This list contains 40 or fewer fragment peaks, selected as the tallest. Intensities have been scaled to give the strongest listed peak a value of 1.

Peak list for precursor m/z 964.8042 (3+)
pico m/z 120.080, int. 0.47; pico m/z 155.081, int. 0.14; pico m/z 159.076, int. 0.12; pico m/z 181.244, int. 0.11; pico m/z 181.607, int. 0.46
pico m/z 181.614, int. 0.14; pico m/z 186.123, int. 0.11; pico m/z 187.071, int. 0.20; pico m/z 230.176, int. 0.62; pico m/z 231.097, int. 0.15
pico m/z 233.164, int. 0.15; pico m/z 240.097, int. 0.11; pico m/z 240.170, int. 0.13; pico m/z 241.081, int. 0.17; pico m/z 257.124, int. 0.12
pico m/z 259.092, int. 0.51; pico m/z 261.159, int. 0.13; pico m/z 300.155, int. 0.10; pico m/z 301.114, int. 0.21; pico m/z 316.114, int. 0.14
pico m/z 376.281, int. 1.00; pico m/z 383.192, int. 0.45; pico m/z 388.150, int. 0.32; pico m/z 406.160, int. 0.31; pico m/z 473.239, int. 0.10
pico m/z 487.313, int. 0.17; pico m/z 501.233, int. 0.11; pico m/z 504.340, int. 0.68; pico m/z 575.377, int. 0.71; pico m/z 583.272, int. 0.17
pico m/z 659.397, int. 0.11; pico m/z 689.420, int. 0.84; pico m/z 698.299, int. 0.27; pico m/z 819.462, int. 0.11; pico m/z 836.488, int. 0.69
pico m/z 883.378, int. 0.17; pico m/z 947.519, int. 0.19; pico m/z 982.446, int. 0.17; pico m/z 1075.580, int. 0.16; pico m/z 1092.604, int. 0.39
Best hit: EEFLADNPGIDAEDANVQQFNAQK[+229.1629]
Conf.: 0.90
Mods: a TMT 6/10/11-plex tag on K24
Elemental formula: C122[13C]4H191N32[15N]O45
Intensity explained: 73%
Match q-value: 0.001
Protein match: Acidic protein MsyB (msyB, P25738)
Protein positions: 16-39
Stretches of unproven order: L4-V17
Fragment ions: 376.281 [y1], 689.420 [y4], 575.377 [y3], 836.488 [y5], 504.340 [y2], 259.092 [b2], 120.080 [imm. F], 1092.604 [y7], 388.150 [b3-H2O], 406.160 [b3], 301.114 [int(ADN)], 187.071 [int(AD)], 947.519 [y6-NH3], 487.313 [y2-NH3], 241.081 [b2-H2O], 1075.580 [y7-NH3], 233.164 [int(FL-CO)], 231.097 [a2], 316.114 [int(DAE)], 155.081 [int(PG)], 261.159 [int(FL)], 159.076 [int(AD-CO)], 257.124 [int(QQ)], 819.462 [y5-NH3], 501.233 [b4-H2O], 300.155 [int(LAD)]

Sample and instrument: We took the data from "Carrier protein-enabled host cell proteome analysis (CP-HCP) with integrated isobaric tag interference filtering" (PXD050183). The sample was sourced from Escherichia coli. DH5-alpha E. coli grown in LB, lysed, trypsin-digested, TMT-labelled and multiplexed with varying carrier proteome and BSA; analysed on Orbitrap Fusion by data-dependent MS2 or SPS-MS3 with real-time search. Conditions of this sample: strain: DH5-alpha; material: cell lysate digest; medium: LB broth. The enzyme used for digestion was trypsin. Instrument and fragmentation method: Orbitrap Fusion, HCD.